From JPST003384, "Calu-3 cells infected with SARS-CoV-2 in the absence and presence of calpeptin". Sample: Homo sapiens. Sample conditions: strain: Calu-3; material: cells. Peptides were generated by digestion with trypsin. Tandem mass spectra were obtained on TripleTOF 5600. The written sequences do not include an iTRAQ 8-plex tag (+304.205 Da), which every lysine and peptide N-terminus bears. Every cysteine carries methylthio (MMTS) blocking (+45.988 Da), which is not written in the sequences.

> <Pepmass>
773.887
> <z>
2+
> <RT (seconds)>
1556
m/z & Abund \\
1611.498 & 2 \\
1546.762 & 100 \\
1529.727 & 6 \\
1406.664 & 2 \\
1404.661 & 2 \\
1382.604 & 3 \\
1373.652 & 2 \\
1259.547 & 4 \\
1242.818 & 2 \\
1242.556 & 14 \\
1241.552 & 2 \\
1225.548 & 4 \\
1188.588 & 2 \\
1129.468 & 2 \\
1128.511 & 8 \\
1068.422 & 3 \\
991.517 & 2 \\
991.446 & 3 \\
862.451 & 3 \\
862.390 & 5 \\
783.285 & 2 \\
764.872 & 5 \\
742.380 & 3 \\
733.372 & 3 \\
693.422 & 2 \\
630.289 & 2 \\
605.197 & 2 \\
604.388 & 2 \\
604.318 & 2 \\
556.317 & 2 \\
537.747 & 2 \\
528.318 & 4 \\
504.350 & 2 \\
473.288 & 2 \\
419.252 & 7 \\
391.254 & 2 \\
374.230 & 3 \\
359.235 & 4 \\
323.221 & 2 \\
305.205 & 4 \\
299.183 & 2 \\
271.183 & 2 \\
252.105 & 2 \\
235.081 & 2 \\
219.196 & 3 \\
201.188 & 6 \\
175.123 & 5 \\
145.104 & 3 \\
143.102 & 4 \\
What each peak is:
359.235 → y3 +ALR
473.288 → y4 +N
604.318 → y5 +M
733.372 → y6 +E
991.446 → y8 +EE
1128.511 → y9 +H
419.252 → b1 +N
556.317 → b2 +H
537.747 → b6²⁺
1259.547 → b8 +NA
630.289 → b8²⁺
1241.552 → b8-H2O
1242.556 → b8-NH3
391.254 → a1
528.318 → a2
764.872 → parent-H2O²⁺
1546.762 → parent
Top candidate: NHEEEMNALR [99%]
Chemical formula: C56[13C]7H103N20[15N]O22S
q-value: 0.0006
Measured neutral mass: 1545.759 Da
Stretches of unproven order: L9-R10